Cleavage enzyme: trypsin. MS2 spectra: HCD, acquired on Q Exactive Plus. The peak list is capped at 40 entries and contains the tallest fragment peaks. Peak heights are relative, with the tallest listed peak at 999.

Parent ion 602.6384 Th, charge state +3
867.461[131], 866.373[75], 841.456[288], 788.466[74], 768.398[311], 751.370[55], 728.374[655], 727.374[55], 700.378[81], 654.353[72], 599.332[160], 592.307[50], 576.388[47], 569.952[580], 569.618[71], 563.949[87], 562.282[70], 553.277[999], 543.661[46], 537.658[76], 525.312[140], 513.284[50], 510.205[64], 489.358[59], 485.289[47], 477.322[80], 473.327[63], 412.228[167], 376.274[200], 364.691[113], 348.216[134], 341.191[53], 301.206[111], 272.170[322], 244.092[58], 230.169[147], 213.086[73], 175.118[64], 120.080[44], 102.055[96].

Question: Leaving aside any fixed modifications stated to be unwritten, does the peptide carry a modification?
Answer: Yes, this peptide has a TMT 6/10/11-plex tag on the N-terminus and phosphorylation on S12.

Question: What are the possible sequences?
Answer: (tmt)-APSNELVNEIAS(ph)PR [0.99]

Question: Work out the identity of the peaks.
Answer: 102.055 E immonium, 175.118 y1, 230.169 intact tag, 244.092 internal NE, 272.170 y2, 301.206 b1, 341.191 y3-H3PO4, 412.228 y4-H3PO4, 485.289 b3, 510.205 y4, 525.312 y5-H3PO4, 599.332 b4, 654.353 y6-H3PO4, 700.378 a5, 728.374 b5, 768.398 y7-H3PO4, 841.456 b6, 866.373 y7, 867.461 y8-H3PO4